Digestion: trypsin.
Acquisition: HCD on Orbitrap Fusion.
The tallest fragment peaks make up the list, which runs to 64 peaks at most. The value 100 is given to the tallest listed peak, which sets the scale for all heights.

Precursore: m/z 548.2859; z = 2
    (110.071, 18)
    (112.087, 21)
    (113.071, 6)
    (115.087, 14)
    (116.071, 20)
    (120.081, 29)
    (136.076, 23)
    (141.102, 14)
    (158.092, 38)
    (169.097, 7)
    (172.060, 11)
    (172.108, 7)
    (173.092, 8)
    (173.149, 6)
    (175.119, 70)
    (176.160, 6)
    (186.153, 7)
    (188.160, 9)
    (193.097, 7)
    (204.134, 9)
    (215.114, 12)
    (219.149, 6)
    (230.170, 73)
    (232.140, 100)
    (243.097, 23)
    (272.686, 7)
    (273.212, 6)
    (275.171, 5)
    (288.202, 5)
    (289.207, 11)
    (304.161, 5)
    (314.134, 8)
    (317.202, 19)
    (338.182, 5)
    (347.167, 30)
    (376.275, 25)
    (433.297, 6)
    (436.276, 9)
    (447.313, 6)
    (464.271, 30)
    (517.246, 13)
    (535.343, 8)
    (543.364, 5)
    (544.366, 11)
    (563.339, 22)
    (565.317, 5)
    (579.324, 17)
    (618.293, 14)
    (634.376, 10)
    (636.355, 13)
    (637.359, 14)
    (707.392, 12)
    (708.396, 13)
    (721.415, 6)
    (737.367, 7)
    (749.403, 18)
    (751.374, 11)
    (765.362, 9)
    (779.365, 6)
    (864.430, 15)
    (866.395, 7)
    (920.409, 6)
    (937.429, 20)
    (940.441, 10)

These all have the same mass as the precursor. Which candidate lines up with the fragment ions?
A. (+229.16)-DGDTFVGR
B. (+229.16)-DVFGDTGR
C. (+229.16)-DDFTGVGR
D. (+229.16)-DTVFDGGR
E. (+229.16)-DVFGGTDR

The answer is (+229.16)-DGDTFVGR, option A. The b and y ions that match come to 8 for A, 4 for B, 6 for C, 4 for D and 2 for E.

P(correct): 99%
Matched peaks: immonium R-17 at 112.087 | immonium F at 120.081 | y1-17 at 158.092 | y1 at 175.119 | y2-17 at 215.114 | intact tag at 230.170 | y2 at 232.140 | a1 at 317.202 | b3 at 517.246 | y5 at 579.324 | b4 at 618.293 | a5 at 737.367 | y7 at 751.374 | b5 at 765.362 | b6 at 864.430